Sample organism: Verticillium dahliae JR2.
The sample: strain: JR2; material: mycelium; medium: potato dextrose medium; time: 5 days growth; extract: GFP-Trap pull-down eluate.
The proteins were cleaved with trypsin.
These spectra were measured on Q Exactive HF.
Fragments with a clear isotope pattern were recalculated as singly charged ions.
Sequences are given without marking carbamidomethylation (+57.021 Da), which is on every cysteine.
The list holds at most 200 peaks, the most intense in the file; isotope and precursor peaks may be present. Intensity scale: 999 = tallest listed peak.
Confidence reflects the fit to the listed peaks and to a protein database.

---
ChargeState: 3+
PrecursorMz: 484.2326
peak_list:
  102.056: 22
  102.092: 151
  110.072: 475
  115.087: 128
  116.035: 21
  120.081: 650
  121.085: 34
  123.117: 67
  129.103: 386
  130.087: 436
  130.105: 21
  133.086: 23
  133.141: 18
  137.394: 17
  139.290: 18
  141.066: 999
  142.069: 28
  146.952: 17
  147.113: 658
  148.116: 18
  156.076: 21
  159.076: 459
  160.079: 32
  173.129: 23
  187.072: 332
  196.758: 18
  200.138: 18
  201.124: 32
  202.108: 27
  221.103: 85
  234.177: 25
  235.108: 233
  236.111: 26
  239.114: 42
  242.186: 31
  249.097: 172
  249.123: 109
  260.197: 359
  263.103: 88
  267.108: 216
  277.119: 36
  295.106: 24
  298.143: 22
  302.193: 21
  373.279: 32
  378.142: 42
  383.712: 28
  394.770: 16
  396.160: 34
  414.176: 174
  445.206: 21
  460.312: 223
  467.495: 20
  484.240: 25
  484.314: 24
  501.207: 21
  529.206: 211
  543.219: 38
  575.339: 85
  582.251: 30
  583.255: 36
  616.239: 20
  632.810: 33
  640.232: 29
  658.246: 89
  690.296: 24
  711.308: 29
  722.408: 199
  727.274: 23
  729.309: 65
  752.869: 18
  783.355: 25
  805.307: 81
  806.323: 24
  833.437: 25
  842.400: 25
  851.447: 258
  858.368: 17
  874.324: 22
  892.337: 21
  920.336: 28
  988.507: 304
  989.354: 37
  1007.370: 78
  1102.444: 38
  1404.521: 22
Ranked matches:
- ADFEHEFDSLLK [99%]
Formula: C66H95N15O22
Calculated monoisotopic mass: 1449.6776 Da
Precursor mass error: -1.1 ppm
Share of listed intensity explained: 70%
Bond coverage: 9 of 11
Precursor neutral mass: 1449.676 Da
Order not fixed by the main ion series: A1-D2, F3-E4
Peak labels:
147.11,y1+
260.20,y2+
373.28,y3+
460.31,y4+
575.34,y5+
722.41,y6+
851.45,y7+
988.51,y8+
632.81,y10++
187.07,b2+
129.10,y1-H2O+
130.09,y1-NH3+
242.19,y2-H2O+
833.44,y7-H2O+
159.08,a2+
173.13,internal-SL-CO
201.12,internal-SL
235.11,internal-DF-CO
239.11,internal-EH-CO
249.10,internal-EH-H2O
249.12,internal-FE-CO
263.10,internal-DF
267.11,internal-EH
277.12,internal-FE
414.18,internal-FEH
529.21,internal-DFEH
543.22,internal-FEHE
102.06,immonium E
110.07,immonium H
120.08,immonium F
121.09,immonium F isotope
130.11,y1-H2O+ isotope
148.12,y1+ isotope
160.08,a2+ isotope
236.11,internal-DF-CO isotope